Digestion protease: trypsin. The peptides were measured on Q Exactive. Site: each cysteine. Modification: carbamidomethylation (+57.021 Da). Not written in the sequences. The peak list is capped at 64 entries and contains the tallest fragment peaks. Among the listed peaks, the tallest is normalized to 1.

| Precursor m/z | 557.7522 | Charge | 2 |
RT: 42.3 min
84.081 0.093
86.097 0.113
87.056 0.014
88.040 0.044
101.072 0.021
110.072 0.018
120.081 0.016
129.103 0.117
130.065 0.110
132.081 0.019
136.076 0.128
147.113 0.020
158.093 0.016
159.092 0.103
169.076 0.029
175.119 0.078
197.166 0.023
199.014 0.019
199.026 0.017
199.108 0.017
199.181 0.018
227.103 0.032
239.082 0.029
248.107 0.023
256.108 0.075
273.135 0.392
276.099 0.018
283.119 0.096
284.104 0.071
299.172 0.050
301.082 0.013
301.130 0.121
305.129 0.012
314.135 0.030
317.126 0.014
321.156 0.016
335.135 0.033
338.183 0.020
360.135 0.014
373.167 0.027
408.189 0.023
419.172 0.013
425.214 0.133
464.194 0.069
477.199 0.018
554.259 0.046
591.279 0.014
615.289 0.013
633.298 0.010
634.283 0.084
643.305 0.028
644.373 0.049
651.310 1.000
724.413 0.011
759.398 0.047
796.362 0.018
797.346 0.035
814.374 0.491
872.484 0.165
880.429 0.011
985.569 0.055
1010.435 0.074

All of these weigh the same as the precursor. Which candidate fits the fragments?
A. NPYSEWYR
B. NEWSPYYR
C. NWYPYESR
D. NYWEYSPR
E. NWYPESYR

NWYPESYR, choice E. Matched b and y ions by option: 2 for A, 2 for B, 6 for C, 3 for D and 8 for E.

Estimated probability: 99%
Fragment matches:
* 87.056 = a1
* 136.076 = immonium Y
* 158.093 = y1-NH3
* 159.092 = immonium W
* 175.119 = y1
* 199.108 = int PE-CO
* 227.103 = int PE
* 273.135 = a2
* 283.119 = b2-H2O
* 284.104 = b2-NH3
* 301.130 = b2
* 314.135 = int PES
* 321.156 = y2-NH3
* 338.183 = y2
* 408.189 = y3-NH3
* 425.214 = y3
* 464.194 = b3
* 477.199 = int YPES
* 554.259 = y4
* 633.298 = y5-H2O
* 634.283 = y5-NH3
* 651.310 = y5
* 796.362 = y6-H2O
* 797.346 = y6-NH3
* 814.374 = y6
Probably co-isolated: KIIDLENIR (2+), giving y5 644.373, y6 759.398, y7 872.484, y8 985.569